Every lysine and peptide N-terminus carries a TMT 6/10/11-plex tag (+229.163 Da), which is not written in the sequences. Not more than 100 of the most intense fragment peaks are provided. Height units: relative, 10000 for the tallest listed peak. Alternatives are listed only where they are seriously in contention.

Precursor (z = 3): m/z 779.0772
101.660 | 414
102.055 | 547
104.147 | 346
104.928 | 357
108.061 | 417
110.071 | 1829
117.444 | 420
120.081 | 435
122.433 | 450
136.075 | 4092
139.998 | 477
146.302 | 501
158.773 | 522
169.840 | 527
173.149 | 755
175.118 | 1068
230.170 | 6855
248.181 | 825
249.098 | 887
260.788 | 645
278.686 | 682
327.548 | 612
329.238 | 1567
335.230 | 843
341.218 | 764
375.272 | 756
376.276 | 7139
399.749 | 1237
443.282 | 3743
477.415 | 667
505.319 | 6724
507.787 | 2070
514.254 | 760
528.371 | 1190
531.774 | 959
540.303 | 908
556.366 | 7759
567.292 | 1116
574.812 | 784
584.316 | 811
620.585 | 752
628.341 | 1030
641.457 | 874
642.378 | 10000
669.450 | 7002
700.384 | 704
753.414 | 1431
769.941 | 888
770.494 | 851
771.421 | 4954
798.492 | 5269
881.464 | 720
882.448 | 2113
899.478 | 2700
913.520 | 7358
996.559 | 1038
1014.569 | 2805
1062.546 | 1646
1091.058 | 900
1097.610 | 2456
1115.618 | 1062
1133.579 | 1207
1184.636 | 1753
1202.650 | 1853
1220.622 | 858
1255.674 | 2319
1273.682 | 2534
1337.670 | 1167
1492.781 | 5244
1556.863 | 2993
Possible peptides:
1. VNLLEDTTSAYQEHEK | 99%
Calculated mass: 2334.2109 Da
Precursor mass error: -0.5 ppm
Matched intensity: 77%
Cleavages seen: 15 of 15
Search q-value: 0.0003
Source protein: Nesprin-1 (SYNE1, A0A8C0SWQ7)
Protein positions: 4770-4785
Species: Canis lupus
Precursor neutral mass: 2334.210 Da
Residues the ladder does not order: none
Annotation: 102.06 imm E | 110.07 imm H | 136.08 imm Y | 230.17 intact tag | 329.24 b1 | 341.22 internal NLL | 376.28 y1 | 443.28 b2 | 505.32 y2 | 528.37 a3 | 531.77 y6^2 | 556.37 b3 | 567.29 y7^2 | 641.46 a4 | 642.38 y3 | 669.45 b4 | 753.41 y4-18 | 770.49 a5 | 771.42 y4 | 798.49 b5 | 881.46 y5-18 | 882.45 y5-17 | 899.48 y5 | 913.52 b6 | 996.56 b7-18 | 1014.57 b7 | 1062.55 y6 | 1097.61 b8-18 | 1115.62 b8 | 1133.58 y7 | 1184.64 b9-18 | 1202.65 b9 | 1220.62 y8 | 1255.67 b10-18 | 1273.68 b10

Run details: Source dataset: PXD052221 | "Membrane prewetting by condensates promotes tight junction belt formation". Organism: Canis lupus familiaris. Experimental condition: strain: MDCK-II. Enzyme used for proteolysis: trypsin. The experiment used Orbitrap Fusion Lumos as its mass spectrometer.